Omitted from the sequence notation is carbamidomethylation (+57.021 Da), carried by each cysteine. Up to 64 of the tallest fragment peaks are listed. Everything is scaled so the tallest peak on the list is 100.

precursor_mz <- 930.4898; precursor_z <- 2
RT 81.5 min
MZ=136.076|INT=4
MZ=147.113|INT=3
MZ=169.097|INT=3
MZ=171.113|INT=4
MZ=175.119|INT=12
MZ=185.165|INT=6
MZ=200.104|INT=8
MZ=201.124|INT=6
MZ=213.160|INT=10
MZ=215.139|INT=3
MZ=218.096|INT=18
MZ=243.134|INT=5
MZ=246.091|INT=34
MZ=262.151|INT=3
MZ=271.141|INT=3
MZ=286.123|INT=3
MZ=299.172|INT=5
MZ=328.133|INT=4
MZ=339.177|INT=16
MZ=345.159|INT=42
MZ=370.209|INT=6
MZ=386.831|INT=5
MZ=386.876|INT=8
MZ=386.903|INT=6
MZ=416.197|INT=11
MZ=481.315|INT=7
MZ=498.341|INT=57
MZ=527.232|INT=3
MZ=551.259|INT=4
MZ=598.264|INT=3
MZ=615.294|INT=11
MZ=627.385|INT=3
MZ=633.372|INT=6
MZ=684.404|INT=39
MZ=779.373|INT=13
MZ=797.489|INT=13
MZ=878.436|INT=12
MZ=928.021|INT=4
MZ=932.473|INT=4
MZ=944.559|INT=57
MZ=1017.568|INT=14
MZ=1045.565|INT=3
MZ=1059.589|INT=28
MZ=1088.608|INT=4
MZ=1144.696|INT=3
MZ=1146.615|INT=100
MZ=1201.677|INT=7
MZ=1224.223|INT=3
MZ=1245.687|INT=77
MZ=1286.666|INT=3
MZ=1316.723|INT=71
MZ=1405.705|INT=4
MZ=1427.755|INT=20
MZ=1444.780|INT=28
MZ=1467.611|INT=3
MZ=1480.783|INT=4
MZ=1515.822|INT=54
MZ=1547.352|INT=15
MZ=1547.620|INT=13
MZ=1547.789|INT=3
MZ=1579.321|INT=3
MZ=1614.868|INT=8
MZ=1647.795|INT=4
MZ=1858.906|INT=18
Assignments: 175.119 y1 +R, 498.341 y4 +PII, 627.385 y5 +E, 684.404 y6 +G, 797.489 y7 +L, 944.559 y8 +F, 1059.589 y9 +D, 1146.615 y10 +S, 1245.687 y11 +V, 1316.723 y12 +A, 1444.780 y13 +Q, 1515.822 y14 +A, 246.091 b2 +NM, 345.159 b3 +V, 416.197 b4 +A, 615.294 b6 +QA, 481.315 y4-NH3, 1427.755 y13-NH3, 328.133 b3-NH3, 527.232 b5-NH3, 598.264 b6-NH3, 218.096 a2, 171.113 VA internal, 200.104 AQ internal, 271.141 AQA internal, 299.172 VAQ internal, 370.209 VAQA internal
Possible peptides:
- NMVAQAVSDFLGEPIIR (confidence 99%)
Chemical formula: C82H134N22O25S | Precursor mass error: +2.1 ppm | Cleavages seen: 13 of 16 | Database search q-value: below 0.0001 | Source protein: Cyclic nucleotide-binding domain protein (FUT82_03975, A0A0B7GWG4) | Neutral mass: 1858.965 Da | Order not fixed by the main ion series: N1-M2, P14-I16

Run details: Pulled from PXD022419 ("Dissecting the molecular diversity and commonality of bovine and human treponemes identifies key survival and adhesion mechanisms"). Experimental condition: organism: Treponema phagedenis; material: cell pellet. The peptides result from digestion with trypsin. Acquisition was done on Q Exactive.